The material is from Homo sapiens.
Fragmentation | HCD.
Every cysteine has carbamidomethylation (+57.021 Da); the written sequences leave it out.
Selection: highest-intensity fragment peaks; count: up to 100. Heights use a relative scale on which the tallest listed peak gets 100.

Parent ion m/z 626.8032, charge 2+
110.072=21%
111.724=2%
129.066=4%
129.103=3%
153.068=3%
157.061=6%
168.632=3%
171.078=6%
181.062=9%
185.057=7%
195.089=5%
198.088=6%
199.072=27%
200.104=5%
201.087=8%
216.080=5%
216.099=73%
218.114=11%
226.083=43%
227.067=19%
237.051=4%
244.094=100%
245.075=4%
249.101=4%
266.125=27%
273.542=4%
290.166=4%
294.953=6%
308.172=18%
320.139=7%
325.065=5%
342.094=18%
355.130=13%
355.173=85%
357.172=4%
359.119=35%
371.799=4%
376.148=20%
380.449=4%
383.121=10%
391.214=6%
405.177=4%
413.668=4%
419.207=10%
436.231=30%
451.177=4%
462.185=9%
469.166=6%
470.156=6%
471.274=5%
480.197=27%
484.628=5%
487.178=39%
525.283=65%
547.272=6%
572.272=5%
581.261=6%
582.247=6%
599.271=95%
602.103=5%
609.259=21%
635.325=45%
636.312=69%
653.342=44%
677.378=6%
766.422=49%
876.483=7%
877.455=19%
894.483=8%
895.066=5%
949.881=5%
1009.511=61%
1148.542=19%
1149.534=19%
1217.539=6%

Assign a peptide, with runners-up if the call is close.
NEDQIQGLHQA
Estimated probability: 99%
Other contenders: none found

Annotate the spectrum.
110.07 → Imm-H
200.10 → y2-H2O+
201.09 → y2-NH3+
216.10 → a2+
218.11 → y2+
226.08 → b2-H2O+
227.07 → b2-NH3+
244.09 → b2+
266.13 → int. HQ
308.17 → int. GLH
342.09 → b3-NH3+
355.17 → y3+
359.12 → b3+
436.23 → int. QGLH
469.17 → b4-H2O+
470.16 → b4-NH3+
487.18 → b4+
525.28 → y5+
582.25 → b5-H2O+
636.31 → y6-NH3+
653.34 → y6+
766.42 → y7+
877.46 → y8-NH3+
894.48 → y8+
1009.51 → y9+

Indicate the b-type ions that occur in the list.
b2, b3 and b4.

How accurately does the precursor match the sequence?
m/z calculated: 626.7995. Resulting error: +6.0 ppm.

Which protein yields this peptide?
Methionine aminopeptidase 1D, mitochondrial (METAP1D, Q6UB28), residues 90 to 100.

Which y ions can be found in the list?
y2, y3, y5, y6, y7, y8 and y9.